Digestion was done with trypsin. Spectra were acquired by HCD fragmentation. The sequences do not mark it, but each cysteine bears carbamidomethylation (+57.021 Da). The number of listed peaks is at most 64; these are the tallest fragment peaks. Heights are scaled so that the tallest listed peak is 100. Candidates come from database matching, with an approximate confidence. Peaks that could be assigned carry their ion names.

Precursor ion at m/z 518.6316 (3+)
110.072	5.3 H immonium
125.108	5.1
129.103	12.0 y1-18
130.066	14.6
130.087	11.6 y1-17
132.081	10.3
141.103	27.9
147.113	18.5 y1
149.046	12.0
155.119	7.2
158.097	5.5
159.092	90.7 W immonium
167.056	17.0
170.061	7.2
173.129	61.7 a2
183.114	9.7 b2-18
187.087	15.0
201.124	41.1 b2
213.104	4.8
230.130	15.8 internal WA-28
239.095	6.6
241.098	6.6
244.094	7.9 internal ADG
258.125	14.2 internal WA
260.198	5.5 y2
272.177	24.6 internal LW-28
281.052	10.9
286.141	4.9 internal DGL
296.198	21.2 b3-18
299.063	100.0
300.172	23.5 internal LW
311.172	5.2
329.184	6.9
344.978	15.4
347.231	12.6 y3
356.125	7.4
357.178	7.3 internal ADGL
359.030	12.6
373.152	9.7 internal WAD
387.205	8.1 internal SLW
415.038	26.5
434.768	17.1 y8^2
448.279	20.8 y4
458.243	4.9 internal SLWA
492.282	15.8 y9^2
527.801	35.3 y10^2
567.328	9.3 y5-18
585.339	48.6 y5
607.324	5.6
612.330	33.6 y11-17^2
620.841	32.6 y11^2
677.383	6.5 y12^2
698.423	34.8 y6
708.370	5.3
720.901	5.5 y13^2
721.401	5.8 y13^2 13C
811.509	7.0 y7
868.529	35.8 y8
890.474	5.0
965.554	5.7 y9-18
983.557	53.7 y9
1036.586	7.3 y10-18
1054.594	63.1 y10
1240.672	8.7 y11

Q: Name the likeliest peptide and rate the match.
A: LSLWADGLIHTSLK - 0.99